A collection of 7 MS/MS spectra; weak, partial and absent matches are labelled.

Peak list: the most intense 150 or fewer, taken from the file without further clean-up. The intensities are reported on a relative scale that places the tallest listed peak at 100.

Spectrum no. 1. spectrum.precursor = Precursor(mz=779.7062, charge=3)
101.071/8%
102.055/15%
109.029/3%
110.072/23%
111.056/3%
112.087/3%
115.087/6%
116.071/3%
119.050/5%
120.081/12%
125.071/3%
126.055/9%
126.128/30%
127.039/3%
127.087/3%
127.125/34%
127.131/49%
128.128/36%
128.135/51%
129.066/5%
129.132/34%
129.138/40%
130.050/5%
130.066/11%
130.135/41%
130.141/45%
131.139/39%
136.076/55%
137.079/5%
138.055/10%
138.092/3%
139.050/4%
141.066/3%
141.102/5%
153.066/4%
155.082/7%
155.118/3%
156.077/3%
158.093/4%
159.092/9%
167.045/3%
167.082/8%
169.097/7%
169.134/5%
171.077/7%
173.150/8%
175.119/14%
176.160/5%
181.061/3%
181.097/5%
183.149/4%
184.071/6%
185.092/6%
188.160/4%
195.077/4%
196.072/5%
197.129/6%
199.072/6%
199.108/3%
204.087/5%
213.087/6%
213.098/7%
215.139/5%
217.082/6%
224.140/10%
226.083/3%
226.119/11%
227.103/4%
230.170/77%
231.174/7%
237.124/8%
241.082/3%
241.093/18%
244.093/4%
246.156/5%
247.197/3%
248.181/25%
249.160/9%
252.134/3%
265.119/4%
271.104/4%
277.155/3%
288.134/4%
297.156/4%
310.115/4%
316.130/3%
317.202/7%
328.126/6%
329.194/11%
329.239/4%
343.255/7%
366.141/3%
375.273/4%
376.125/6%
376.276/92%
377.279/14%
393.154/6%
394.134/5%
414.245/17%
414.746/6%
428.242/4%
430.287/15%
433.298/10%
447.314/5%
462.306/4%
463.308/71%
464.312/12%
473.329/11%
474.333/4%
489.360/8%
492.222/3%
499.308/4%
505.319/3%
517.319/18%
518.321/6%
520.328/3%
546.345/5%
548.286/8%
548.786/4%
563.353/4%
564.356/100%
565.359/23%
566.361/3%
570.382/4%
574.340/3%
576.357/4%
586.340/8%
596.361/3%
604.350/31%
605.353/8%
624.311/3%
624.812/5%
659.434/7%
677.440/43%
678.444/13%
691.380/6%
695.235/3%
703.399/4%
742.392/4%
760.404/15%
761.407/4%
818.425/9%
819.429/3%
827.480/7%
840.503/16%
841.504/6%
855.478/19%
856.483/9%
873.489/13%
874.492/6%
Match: (+229.16)-SLSSSS(+79.97)IGS(+79.97)NSTYLTSK(+229.16)
Confidence in the match: tentative
Not ruled out: (+229.16)-SLSSSS(+79.97)IGSNS(+79.97)TYLTSK(+229.16) (speculative); (+229.16)-SLSSSSIGS(+79.97)NS(+79.97)TYLTSK(+229.16) (speculative); (+229.16)-SLSSSS(+79.97)IGSNST(+79.97)YLTSK(+229.16) (speculative)
Positional isomers that this scan does not fully resolve.
Measured neutral mass: 2336.097 Da
Peaks accounted for (best match): reporter (126.128), reporter (127.125), reporter (127.131), reporter (128.128), reporter (128.135), reporter (129.132), reporter (129.138), reporter (130.135), reporter (130.141), reporter (131.139), immonium Y (136.076), immonium Y iso1 (137.079), int. LT-18 (197.129), int. LT (215.139), cleaved tag (230.170), cleaved tag iso1 (231.174), int. TY-28 (237.124), int. YL-28 (249.160), int. TY (265.119), int. YL (277.155), b(1) (317.202), y(1) (376.276), y(1) iso1 (377.279), b(2) (430.287), y(2) (463.308), y(2) iso1 (464.312), b(3)-18 (499.308), b(3) (517.319), b(3) iso1 (518.321), y(3)-18 (546.345), y(3) (564.356), y(3) iso1 (565.359), y(3) iso2 (566.361), a(4) (576.357), b(4)-18 (586.340), b(4) (604.350), b(4) iso1 (605.353), y(4)-18 (659.434), y(4) (677.440), y(4) iso1 (678.444), b(5) (691.380), b(6)-98 (760.404), b(6)-98 iso1 (761.407), y(5) (840.503), y(5) iso1 (841.504), b(7)-98 (873.489), b(7)-98 iso1 (874.492)

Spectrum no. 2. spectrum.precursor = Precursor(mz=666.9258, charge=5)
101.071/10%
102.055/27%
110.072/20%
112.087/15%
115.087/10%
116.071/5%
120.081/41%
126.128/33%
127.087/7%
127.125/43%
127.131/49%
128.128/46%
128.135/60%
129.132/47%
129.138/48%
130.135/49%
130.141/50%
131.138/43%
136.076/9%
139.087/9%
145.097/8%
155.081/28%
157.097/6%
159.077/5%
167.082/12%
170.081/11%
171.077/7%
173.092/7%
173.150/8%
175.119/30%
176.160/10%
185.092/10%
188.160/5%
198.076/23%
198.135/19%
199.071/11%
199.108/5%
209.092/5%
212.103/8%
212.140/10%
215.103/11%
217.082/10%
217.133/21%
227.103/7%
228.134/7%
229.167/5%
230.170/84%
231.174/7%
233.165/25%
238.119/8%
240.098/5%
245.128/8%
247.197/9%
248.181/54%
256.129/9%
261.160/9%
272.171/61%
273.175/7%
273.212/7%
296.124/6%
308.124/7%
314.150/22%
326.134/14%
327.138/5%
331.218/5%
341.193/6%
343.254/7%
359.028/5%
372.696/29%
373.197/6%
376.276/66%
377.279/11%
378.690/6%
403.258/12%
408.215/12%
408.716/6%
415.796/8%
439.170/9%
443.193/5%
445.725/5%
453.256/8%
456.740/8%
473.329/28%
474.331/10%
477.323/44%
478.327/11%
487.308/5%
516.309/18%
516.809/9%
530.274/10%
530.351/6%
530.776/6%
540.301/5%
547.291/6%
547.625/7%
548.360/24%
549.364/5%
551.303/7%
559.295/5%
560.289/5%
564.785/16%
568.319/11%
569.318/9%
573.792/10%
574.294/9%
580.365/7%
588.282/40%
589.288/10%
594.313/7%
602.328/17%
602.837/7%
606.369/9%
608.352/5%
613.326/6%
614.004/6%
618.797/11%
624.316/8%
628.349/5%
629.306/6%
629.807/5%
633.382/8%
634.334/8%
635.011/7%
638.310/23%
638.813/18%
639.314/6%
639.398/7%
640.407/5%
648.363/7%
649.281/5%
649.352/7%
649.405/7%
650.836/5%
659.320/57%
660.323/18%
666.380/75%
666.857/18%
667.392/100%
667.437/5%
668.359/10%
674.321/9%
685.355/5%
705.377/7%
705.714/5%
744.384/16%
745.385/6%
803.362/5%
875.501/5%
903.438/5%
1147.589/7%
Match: none found
Measured neutral mass: 3329.593 Da

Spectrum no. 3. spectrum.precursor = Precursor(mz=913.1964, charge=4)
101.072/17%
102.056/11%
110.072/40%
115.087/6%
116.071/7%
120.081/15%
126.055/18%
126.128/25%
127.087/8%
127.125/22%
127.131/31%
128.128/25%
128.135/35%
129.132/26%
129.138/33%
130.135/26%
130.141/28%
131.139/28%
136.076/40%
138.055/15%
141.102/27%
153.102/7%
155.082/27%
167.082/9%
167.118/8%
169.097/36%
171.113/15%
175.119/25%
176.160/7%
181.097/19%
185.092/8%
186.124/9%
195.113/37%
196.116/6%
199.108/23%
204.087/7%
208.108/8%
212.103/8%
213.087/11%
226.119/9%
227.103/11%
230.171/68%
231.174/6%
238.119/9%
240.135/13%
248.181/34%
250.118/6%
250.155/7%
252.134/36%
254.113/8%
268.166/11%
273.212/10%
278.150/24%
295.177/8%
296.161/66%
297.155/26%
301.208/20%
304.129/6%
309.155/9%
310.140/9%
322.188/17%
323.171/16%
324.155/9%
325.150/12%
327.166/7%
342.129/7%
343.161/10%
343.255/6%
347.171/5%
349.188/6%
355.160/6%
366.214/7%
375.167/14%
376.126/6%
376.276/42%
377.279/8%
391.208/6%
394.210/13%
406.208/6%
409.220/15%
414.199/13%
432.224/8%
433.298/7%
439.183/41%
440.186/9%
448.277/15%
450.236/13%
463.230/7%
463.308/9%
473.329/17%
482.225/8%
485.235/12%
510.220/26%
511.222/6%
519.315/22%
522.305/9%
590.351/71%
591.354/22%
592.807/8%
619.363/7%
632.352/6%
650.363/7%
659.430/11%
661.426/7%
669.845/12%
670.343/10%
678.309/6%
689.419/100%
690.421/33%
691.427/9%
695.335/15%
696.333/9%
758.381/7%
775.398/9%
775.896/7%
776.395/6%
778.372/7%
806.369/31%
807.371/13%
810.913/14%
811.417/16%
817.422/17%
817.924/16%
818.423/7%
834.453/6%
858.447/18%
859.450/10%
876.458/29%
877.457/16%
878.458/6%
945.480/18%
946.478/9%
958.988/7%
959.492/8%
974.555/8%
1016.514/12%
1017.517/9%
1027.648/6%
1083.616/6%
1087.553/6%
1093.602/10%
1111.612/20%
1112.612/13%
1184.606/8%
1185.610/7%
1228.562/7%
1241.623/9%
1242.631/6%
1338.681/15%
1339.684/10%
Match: no reliable match
Measured neutral mass: 3648.756 Da

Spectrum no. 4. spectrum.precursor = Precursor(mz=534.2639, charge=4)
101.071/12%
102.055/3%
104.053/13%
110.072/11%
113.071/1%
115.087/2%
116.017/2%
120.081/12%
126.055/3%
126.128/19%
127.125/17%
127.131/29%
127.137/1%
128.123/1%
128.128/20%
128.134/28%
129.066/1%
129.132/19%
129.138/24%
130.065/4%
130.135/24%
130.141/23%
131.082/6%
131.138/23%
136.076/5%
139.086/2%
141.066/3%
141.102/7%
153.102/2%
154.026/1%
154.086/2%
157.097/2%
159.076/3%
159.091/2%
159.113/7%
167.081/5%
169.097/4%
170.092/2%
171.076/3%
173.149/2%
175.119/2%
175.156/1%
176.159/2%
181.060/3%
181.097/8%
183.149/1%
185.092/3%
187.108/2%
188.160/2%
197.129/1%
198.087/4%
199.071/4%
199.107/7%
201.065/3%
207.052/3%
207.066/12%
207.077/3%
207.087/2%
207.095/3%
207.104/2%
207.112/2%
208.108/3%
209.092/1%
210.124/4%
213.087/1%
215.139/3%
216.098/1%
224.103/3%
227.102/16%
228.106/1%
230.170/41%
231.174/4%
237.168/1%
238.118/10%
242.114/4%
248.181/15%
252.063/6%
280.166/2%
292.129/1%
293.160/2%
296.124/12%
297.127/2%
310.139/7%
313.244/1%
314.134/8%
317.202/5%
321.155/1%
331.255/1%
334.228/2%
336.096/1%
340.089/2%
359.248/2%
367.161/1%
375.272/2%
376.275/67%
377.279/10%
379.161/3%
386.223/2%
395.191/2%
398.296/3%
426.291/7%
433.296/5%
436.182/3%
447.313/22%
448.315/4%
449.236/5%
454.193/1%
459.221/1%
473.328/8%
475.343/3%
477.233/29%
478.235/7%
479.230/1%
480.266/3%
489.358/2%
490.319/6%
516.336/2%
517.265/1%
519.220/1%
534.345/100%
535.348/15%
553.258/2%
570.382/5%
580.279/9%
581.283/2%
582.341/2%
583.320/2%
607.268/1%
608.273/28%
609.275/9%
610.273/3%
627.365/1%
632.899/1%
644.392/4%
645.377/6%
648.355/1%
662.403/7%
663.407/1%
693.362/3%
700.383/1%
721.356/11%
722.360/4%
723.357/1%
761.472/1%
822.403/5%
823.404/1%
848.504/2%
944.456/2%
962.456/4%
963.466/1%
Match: (+229.16)-SC(+57.02)MLTGT(+79.97)PESVQSAK(+229.16)
Confidence in the match: good
Not ruled out: (+229.16)-SC(+57.02)MLTGTPES(+79.97)VQSAK(+229.16) (speculative)
Positional isomers that this scan does not fully resolve.
Measured neutral mass: 2133.026 Da
Peaks accounted for (best match): immonium Q (101.071), immonium E (102.055), immonium M (104.053), reporter (126.128), reporter (127.125), reporter (127.131), reporter (127.137), reporter (128.123), reporter (128.128), reporter (128.134), reporter (129.132), reporter (129.138), reporter (130.135), reporter (130.141), reporter (131.138), cleaved tag (230.170), cleaved tag iso1 (231.174), int. PES-18 (296.124), int. PES-18 iso1 (297.127), int. PES (314.134), b(1) (317.202), int. GT(+79.97)P (336.096), int. TGT(+79.97) (340.089), y(1)-17 (359.248), y(1) (376.275), y(1) iso1 (377.279), y(2) (447.313), y(2) iso1 (448.315), a(2) (449.236), b(2)-18 (459.221), b(2) (477.233), b(2) iso1 (478.235), b(2) iso2 (479.230), y(7)-18(2+) (480.266), y(3)-18 (516.336), a(3) (580.279), a(3) iso1 (581.283), b(3) (608.273), b(3) iso1 (609.275), b(3) iso2 (610.273), y(4)-18 (644.392), y(4)-17 (645.377), y(4) (662.403), y(4) iso1 (663.407), a(4) (693.362), b(4) (721.356), b(4) iso1 (722.360), b(4) iso2 (723.357), y(5) (761.472), b(5) (822.403), b(5) iso1 (823.404), y(6) (848.504), b(7)-98 (962.456), b(7)-98 iso1 (963.466)

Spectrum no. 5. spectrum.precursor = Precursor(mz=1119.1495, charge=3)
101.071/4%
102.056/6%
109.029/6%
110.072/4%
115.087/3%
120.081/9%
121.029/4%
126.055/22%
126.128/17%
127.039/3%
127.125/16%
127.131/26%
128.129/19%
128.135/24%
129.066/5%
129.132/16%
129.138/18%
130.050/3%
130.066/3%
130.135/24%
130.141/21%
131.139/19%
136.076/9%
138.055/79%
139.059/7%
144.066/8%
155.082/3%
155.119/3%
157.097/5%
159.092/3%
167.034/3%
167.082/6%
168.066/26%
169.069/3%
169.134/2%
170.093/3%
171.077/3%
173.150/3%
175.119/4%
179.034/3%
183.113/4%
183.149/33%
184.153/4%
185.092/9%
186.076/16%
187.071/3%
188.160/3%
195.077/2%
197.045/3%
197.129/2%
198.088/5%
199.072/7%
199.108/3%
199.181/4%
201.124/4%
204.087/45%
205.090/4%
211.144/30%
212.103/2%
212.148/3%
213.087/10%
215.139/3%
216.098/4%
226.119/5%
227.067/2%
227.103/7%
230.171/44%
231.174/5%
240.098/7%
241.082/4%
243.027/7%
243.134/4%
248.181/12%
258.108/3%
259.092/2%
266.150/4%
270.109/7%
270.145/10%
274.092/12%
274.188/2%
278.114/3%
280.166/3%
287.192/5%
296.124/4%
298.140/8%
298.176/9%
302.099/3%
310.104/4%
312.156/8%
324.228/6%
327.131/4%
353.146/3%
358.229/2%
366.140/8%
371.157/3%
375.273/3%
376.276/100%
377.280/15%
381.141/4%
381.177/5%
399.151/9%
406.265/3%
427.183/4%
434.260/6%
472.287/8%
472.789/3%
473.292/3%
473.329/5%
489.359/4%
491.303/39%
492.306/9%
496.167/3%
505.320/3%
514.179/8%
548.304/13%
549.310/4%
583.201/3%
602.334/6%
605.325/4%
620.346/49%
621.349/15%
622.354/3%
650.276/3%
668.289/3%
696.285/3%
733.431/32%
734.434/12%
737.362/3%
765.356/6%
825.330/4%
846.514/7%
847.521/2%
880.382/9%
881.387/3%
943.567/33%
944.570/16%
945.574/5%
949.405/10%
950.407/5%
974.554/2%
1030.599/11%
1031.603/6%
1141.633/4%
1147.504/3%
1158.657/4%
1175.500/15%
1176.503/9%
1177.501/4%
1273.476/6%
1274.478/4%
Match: none found
Measured neutral mass: 3354.427 Da

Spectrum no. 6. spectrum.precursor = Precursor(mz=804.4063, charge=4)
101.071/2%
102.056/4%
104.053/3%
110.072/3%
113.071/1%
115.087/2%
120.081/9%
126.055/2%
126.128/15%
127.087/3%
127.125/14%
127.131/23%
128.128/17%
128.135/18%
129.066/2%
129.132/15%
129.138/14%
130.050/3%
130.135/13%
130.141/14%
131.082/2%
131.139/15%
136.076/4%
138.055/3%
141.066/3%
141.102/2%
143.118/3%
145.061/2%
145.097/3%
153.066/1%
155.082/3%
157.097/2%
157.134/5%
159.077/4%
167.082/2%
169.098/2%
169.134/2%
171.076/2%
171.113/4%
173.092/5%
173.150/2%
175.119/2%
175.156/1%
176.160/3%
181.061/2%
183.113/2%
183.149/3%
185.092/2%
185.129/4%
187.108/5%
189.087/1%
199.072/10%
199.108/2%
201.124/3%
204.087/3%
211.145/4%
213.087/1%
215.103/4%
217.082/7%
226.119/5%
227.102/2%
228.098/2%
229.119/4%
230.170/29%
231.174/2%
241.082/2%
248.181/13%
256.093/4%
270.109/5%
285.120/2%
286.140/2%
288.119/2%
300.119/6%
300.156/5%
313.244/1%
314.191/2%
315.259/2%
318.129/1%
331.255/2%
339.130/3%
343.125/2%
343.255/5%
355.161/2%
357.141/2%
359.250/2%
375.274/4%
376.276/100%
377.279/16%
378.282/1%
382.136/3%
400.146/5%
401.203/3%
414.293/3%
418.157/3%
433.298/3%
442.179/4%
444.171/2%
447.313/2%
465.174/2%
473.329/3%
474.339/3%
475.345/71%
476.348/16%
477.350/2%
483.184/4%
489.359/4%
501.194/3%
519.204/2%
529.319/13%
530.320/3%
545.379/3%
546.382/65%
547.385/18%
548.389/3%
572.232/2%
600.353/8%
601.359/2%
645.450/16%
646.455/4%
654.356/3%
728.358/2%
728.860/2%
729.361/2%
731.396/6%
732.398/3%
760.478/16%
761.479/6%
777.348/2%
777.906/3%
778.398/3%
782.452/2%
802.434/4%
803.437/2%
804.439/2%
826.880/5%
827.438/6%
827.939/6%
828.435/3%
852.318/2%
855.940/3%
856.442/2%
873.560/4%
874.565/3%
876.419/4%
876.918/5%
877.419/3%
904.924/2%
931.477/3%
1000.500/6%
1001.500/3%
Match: none found
Measured neutral mass: 3213.596 Da

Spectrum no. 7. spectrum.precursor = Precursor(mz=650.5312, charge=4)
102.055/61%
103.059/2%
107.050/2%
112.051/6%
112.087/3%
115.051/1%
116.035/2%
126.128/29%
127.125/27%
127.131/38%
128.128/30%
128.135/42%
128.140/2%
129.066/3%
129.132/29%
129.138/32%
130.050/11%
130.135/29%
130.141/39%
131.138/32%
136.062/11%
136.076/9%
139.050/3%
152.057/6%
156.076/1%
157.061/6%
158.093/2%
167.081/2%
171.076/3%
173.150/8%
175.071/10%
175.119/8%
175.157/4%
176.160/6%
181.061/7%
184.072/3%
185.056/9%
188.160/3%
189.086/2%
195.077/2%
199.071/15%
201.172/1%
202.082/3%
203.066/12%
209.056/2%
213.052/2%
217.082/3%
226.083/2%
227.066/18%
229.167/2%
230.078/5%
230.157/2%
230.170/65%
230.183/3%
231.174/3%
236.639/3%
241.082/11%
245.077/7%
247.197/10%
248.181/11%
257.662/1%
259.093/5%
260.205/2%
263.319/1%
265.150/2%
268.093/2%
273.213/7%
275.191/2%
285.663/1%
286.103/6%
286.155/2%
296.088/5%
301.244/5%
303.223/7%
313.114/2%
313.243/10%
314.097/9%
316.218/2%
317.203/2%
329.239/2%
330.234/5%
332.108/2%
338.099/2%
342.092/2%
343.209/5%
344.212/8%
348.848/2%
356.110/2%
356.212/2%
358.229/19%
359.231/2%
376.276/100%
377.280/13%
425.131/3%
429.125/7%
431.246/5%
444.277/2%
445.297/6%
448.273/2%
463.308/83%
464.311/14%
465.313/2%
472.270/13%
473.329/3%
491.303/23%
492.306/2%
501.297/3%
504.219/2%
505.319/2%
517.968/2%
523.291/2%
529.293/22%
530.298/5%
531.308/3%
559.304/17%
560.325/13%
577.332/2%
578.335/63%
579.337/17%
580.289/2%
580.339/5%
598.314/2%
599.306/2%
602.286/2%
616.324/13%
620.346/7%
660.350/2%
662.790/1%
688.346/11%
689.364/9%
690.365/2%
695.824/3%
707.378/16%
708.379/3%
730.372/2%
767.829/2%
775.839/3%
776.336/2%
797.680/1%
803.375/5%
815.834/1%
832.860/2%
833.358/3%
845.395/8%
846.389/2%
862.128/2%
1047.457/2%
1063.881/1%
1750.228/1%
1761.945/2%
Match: not identified
Measured neutral mass: 2598.096 Da

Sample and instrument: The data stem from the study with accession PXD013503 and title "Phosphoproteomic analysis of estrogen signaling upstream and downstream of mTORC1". The sample comes from Homo sapiens. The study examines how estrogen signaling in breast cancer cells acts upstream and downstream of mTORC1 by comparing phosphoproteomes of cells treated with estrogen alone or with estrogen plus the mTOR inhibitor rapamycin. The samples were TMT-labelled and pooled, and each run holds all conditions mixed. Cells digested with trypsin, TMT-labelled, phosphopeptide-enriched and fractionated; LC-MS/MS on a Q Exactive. Run on Q Exactive.